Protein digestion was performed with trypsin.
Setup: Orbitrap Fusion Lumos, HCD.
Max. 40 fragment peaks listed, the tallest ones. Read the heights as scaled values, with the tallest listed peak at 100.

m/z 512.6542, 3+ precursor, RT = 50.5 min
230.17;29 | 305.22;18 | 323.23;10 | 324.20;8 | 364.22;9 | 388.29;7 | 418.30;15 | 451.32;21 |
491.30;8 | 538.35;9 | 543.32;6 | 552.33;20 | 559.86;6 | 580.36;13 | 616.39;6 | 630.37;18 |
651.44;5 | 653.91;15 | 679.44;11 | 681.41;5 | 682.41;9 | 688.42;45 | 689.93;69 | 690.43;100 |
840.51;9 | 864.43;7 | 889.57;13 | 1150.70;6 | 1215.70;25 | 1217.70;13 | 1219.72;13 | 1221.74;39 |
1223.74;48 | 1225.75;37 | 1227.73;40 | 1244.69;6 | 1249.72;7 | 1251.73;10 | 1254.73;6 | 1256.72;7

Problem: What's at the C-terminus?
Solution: Lysine [K].

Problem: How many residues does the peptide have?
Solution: Residue count: 7.

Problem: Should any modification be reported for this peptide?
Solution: Yes (a TMTpro tag on the N-terminus and a TMTpro tag on K7).

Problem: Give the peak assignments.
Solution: y1 +K(tmtpro) (451.32), y2 +E (580.36), y3 +V (679.44), y5 +PL (889.57), b1 +(tmtpro)-W (491.30), b2++ +R (324.20), b6++ (543.32), b2-NH3 (630.37), b3-NH3++ (364.22), b4-NH3 (840.51), cleaved tag (305.22)

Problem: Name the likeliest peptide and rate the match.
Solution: (tmtpro)-WRPLVEK(tmtpro) [90%]